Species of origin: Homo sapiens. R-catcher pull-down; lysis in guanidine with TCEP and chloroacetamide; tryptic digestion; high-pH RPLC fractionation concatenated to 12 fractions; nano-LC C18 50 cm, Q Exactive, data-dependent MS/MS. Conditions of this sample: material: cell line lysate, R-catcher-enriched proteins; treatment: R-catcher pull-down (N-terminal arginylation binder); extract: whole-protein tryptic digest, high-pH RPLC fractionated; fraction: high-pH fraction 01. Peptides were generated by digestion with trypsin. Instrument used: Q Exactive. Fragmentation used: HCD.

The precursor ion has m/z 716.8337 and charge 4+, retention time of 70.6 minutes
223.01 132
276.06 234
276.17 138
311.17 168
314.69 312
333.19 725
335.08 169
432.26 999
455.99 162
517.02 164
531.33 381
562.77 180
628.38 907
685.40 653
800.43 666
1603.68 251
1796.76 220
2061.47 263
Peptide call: AQEAPRNM[+15.9949]VHPNVIC[+57.0215]DGC[+57.0215]NGPVVGTR (tentative, 55%) or none of these (tentative, 45%)
Peak identities: 276.06 [int. C[+57.0215]D], 276.17 [y2], 311.17 [int. PNV], 314.69 [y6²⁺], 333.19 [y3], 432.26 [y4], 531.33 [y5], 628.38 [y6], 685.40 [y7]